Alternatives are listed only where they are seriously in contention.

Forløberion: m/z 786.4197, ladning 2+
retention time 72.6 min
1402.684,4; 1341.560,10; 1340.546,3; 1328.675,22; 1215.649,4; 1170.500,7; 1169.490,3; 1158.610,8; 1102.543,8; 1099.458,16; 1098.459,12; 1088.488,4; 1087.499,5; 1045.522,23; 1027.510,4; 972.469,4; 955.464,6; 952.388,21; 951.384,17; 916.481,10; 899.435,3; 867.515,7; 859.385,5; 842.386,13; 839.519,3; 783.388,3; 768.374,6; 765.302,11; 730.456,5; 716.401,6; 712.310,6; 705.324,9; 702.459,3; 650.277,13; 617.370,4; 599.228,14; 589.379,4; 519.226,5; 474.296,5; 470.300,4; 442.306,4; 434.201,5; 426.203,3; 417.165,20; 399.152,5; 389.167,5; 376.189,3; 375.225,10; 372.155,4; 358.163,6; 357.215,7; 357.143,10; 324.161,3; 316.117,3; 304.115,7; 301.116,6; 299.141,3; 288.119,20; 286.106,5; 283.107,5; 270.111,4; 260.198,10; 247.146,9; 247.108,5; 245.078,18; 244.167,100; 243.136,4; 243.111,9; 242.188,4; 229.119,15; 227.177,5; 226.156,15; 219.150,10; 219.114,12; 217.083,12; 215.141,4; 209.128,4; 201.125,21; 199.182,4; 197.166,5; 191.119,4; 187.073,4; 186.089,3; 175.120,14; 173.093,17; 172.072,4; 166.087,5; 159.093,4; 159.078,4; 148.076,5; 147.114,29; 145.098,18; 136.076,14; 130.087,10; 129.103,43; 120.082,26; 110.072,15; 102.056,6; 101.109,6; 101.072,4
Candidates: {"KLDIFLHSVC(cam)DPK": "99%"}
Modifications: carbamidomethylation on C10 | Precursor mass error: +4.5 ppm | Intensity explained: 37% | Cleavages seen: 9 of 12 | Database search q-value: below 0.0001 | Source protein: Elongation of fatty acids protein (CAALFM_C305280CA, Q5AN96) | Residues: 157-169 | Protein's organism: Candida albicans
Annotated peaks: [(101.109, "a_1+"), (110.072, "imm. H"), (120.082, "imm. F"), (129.103, "y_1-H2O+"), (130.087, "y_1-NH3+"), (147.114, "y_1+"), (226.156, "y_2-H2O+"), (242.188, "b_2+"), (244.167, "y_2+"), (357.215, "b_3+"), (376.189, "int. DIF"), (442.306, "a_4+"), (470.300, "b_4+"), (519.226, "y_4+"), (589.379, "a_5+"), (617.370, "b_5+"), (702.459, "a_6+"), (705.324, "y_6+"), (730.456, "b_6+"), (839.519, "a_7+"), (842.386, "y_7+"), (867.515, "b_7+"), (955.464, "y_8+"), (1102.543, "y_9+"), (1328.675, "b_11+")]
Looks chimeric with: VEGNAFWDSESGDR (2+), giving y_1+ 175.120, b_2+ 229.119, y_4+ 434.201, y_6+ 650.277, y_7+ 765.302, y_8+ 951.384, y_9+ 1098.459, y_10+ 1169.490

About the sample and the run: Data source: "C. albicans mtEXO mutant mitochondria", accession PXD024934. The sample was prepared from Candida albicans. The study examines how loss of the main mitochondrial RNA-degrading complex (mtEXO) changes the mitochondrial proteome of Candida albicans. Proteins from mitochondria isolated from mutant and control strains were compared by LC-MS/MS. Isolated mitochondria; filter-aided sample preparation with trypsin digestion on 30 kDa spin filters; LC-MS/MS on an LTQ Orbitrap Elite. Recorded for this sample: material: isolated mitochondria; extract: FASP trypsin digest. Proteolytic enzyme: trypsin. Instrument and fragmentation method: LTQ Orbitrap Elite, HCD.